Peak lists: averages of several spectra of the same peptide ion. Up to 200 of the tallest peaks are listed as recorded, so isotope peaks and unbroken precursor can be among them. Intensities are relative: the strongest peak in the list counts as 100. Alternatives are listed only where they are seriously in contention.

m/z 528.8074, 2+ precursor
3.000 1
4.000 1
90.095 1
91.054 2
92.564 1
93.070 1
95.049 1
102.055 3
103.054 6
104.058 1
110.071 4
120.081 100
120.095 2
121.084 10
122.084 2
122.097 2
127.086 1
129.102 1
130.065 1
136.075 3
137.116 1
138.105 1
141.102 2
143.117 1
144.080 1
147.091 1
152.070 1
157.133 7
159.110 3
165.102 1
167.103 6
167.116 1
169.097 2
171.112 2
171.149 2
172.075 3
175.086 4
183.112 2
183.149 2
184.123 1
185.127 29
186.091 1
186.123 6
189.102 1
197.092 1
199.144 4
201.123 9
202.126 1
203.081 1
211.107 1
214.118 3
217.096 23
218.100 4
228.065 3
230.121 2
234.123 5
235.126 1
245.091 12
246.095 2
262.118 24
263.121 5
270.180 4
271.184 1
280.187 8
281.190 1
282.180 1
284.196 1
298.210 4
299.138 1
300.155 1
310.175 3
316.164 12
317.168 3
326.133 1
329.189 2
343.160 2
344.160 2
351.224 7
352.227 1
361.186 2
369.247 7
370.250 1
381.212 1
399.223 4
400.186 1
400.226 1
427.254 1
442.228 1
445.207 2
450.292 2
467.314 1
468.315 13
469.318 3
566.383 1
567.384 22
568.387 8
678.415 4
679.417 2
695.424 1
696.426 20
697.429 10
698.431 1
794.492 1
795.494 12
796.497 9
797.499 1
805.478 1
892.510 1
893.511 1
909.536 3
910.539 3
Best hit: FNVEVVAIR[Label:13C(6)15N(4)]
Probability correct: 0.99
PTMs: a heavy SILAC label on R9
Chemical formula: C42[13C]6H79N9[15N]4O13
Explained intensity: 68%
Protein: FKBP-type peptidyl-prolyl cis-trans isomerase SlyD (slyD, P0A9K9)
Protein's organism: Escherichia coli
Order not shown by the fragments: none
Peaks accounted for: 102.055 Imm-E; 120.081 Imm-F; 121.084 Imm-F M+1; 143.117 internal-VA-CO; 167.116 y1-H2O; 171.112 internal-VA; 171.149 internal-VV-CO; 185.127 y1; 186.123 internal-NV-CO; 199.144 internal-VV; 214.118 internal-NV; 234.123 a2; 235.126 a2 M+1; 245.091 b2-NH3; 246.095 b2-NH3 M+1; 262.118 b2; 263.121 b2 M+1; 270.180 internal-VVA; 271.184 internal-VVA M+1; 284.196 y5²⁺; 298.210 y2; 343.160 internal-NVE; 361.186 b3; 369.247 y3; 370.250 y3 M+1; 399.223 internal-EVVA; 400.226 internal-EVVA M+1; 427.254 internal-VEVV; 442.228 internal-NVEV; 468.315 y4; 469.318 y4 M+1; 567.384 y5; 568.387 y5 M+1; 678.415 y6-H2O; 679.417 y6-H2O M+1; 696.426 y6; 697.429 y6 M+1; 698.431 y6 M+2; 795.494 y7; 796.497 y7 M+1; 797.499 y7 M+2; 892.510 y8-NH3; 893.511 y8-NH3 M+1; 909.536 y8; 910.539 y8 M+1

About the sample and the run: Source organism: Escherichia coli. Method used for fragmentation: HCD.